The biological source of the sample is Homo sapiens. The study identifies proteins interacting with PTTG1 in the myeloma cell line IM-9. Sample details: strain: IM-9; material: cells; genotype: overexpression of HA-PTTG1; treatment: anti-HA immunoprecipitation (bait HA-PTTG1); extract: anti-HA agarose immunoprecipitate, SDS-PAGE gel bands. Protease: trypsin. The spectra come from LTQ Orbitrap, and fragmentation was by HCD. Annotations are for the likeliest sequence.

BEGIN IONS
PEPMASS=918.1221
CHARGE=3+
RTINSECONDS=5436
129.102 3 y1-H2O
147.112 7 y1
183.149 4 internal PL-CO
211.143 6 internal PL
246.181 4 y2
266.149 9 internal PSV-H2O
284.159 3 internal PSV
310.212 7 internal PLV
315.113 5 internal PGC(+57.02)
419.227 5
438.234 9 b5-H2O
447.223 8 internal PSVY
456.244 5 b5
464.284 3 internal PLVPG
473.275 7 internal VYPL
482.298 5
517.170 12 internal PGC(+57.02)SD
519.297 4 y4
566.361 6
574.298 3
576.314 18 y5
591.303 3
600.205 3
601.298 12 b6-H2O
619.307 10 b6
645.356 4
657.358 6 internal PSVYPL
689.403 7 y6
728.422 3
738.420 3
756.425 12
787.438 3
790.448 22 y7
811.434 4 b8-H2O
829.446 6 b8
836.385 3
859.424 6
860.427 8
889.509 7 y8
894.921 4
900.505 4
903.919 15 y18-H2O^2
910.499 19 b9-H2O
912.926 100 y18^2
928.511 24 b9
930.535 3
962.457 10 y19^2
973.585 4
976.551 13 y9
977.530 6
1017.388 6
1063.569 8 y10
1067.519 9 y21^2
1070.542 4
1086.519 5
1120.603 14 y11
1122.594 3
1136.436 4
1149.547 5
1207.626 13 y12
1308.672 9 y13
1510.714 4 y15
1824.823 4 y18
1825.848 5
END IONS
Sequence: TAPSVYPLVPGC(+57.02)SDTSGSSVTLGC(+57.02)LVK, firm, 99%
PTMs: carbamidomethylation on C12 and carbamidomethylation on C24; Theoretical neutral mass: 2751.3459 Da; Matched intensity: 78%; Backbone bonds with an ion: 17 of 26; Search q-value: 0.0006; Precursor neutral mass: 2751.344 Da; Order not fixed by the main ion series: T1-V5, P7-L8, P10-C12, S13-D14, C24-L25